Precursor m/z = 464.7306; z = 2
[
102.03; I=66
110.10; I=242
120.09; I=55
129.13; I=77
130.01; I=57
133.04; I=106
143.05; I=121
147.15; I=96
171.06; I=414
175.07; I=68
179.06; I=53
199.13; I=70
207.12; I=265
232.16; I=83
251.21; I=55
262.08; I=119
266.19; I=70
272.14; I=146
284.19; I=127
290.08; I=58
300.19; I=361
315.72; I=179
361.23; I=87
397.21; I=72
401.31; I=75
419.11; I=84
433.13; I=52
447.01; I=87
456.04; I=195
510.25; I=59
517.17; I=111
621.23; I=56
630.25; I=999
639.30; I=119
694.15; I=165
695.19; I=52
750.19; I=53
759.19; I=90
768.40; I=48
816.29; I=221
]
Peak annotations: y(1)+ +K (147.15), y(2)+ +H (284.19), y(3)+ +L (397.21), y(4)+ +I (510.25), y(5)+ +E (639.30), y(6)+ +E (768.40), b(2)+ +C[+57.0215]E (290.08), b(3)+ +E (419.11), y(1)-H2O+ (129.13), y(2)-H2O+ (266.19), b(2)-H2O+ (272.14), a(1)+ (133.04), a(2)+ (262.08), precursor-H2O++ (456.04), imm. H (110.10)
Proposed peptide: C[+57.0215]EEILHK
Certainty: 0.99
Also possible: none
Molecular formula: C39H65N11O13S | Precursor error: -1.9 ppm | Matched intensity: 29% | Bonds covered: 6 of 6 | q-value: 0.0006 | Observed mass: 927.447 Da | Residues the ladder does not order: none

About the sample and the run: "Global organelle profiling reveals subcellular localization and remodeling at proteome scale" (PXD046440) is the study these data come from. The study covers Homo sapiens and Human coronavirus OC43. The study maps the subcellular location of human proteins by immuno-capture of organelles and subcellular structures from HEK293 cells carrying CRISPR-introduced endogenous tags, followed by mass spectrometry. It also profiles how protein localization changes after infection with coronavirus OC43. A centrifugation-based nuclear/organelle/cytosol fractionation complements the immunoprecipitations. Conditions of this sample: strain: HEK293; material: cells. Protein digestion was performed with trypsin. Peptides were fragmented with HCD and the spectra were recorded on Orbitrap Fusion Lumos. Fragments were measured at unit resolution, so match them within 0.5 m/z.